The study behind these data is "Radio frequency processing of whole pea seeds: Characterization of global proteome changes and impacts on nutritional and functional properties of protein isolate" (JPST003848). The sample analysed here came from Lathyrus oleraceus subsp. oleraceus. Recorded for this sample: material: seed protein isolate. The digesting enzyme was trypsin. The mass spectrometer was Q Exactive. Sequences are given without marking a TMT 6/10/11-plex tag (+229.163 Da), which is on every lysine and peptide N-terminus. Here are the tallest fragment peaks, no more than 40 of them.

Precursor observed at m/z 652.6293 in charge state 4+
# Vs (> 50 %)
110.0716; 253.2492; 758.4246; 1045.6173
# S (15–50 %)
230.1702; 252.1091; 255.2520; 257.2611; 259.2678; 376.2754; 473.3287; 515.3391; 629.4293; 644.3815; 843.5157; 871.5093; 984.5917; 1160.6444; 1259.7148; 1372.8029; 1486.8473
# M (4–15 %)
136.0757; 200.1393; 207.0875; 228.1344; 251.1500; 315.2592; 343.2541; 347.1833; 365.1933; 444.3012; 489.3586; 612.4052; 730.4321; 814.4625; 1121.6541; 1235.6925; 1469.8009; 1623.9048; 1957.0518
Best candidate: ITAENLLHNLVDTLSDRPK, probability 99%
Modified residues: only the fixed ones | Chemical formula: C109[13C]8H197N29[15N]2O35 | Monoisotopic mass: 2606.4797 Da | Explained intensity: 79% | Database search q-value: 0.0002 | Order not fixed by the main ion series: T13-D16
Ion assignments: b5 758.42 | immonium H 110.07 | y7 1045.62 | b6 871.51 | b4 644.38 | y11 1486.85 | cleaved tag 230.17 | y2 473.33 | y3 629.43 | y10 1372.80 | b7 984.59 | y8 1160.64 | y9 1259.71 | y1 376.28 | b3 515.34 | int HN 252.11 | a6 843.52 | int NL-CO 200.14 | b1 343.25 | b2 444.30 | y12 1623.90 | b9 1235.69 | a5 730.43 | int NL 228.13 | y5-NH3 814.46 | a1 315.26 | y3-NH3 612.41 | int LHN 365.19 | b8 1121.65 | int LH 251.15